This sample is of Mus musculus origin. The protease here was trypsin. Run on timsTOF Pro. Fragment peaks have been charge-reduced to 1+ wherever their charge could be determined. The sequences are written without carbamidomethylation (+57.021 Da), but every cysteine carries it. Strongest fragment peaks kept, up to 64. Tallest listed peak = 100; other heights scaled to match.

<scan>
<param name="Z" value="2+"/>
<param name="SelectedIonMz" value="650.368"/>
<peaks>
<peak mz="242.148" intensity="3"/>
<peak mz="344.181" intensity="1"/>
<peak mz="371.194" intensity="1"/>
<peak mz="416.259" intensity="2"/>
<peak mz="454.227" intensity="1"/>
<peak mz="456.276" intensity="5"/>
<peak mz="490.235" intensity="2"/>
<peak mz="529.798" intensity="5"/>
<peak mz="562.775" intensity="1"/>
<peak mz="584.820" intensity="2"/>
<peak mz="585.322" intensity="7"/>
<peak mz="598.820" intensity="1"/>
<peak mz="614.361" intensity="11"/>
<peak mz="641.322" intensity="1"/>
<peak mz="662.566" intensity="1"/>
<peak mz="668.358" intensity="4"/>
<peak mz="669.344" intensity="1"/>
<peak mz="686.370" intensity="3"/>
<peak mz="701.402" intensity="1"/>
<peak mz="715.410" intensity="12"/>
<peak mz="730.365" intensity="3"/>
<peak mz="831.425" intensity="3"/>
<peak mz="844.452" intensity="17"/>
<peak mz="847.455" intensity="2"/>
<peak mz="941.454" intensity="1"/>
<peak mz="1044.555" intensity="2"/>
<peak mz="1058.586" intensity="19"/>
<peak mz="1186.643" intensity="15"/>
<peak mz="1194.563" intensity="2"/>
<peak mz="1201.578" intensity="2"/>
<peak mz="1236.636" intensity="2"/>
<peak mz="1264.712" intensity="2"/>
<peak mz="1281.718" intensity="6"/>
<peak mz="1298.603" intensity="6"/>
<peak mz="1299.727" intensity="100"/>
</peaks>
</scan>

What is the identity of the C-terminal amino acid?
It is arginine (R).

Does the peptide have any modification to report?
Yes. The peptide carries the following: hydroxyisobutyrylation on K3.

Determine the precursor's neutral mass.
1298.721 Da, the result of (m/z minus 1.00728) times 2.

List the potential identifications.
IQK[+86.0368]ETPTLQR
Confidence: very likely
Also possible: none in contention

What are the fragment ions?
1299.727 = parent; 1058.586 = y8; 844.452 = y7; 1186.643 = y9; 715.410 = y6; 614.361 = y5; 585.322 = b4; 456.276 = b3; 529.798 = y8²⁺; 668.358 = b5-H2O; 686.370 = b5; 242.148 = b2; 584.820 = y9-H2O²⁺; 416.259 = y3; 344.181 = K[+86.0368]E internal; 669.344 = b5-NH3

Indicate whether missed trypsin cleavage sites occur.
No.